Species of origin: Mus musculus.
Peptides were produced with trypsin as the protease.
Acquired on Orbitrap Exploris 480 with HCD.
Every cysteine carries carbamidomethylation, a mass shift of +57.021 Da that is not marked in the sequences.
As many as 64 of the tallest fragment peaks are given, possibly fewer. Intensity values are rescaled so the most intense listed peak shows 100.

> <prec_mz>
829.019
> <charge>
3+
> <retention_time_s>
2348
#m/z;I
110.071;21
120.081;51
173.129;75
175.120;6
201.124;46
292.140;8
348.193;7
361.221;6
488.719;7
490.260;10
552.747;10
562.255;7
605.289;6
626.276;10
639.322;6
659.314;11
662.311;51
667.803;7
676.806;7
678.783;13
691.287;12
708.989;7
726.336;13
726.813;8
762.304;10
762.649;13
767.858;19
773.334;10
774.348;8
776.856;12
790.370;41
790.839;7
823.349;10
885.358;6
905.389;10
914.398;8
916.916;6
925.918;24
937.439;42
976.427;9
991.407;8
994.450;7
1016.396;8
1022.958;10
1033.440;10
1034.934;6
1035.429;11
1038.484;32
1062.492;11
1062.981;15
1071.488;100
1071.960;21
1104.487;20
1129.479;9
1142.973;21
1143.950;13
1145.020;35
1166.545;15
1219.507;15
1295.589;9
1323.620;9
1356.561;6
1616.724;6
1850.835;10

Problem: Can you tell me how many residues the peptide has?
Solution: A total of 21 residues.

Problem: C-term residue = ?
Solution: R, arginine.

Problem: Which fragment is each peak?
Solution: 110.071: imm H, 173.129: a2, 175.120: y1, 201.124: b2, 552.747: y9^2, 659.314: y5, 678.783: y11^2, 691.287: b12^2, 726.336: y12-H2O^2, 726.813: b13^2, 774.348: y6, 790.839: b14^2, 823.349: parent-NH3^3, 885.358: b8, 905.389: y7, 991.407: y16^2, 1016.396: b9, 1033.440: y8, 1034.934: y17^2, 1035.429: y17^2 isotope, 1104.487: y9, 1129.479: b10, 1142.973: y19^2, 1219.507: y10, 1356.561: y11

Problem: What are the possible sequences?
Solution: TVDTSHEDMIHDAQMDYYGTR 0.99

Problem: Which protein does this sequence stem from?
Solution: Protein SEC13 homolog (Sec13, Q9D1M0), residues 7 to 27.

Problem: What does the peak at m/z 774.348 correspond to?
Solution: m/z 774.348 is due to y6, that is, the last 6 residues (DYYGTR), charge 1+.

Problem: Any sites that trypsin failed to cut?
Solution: The peptide contains none.

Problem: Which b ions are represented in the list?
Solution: b2, b8, b9, b10, b12, b13 and b14.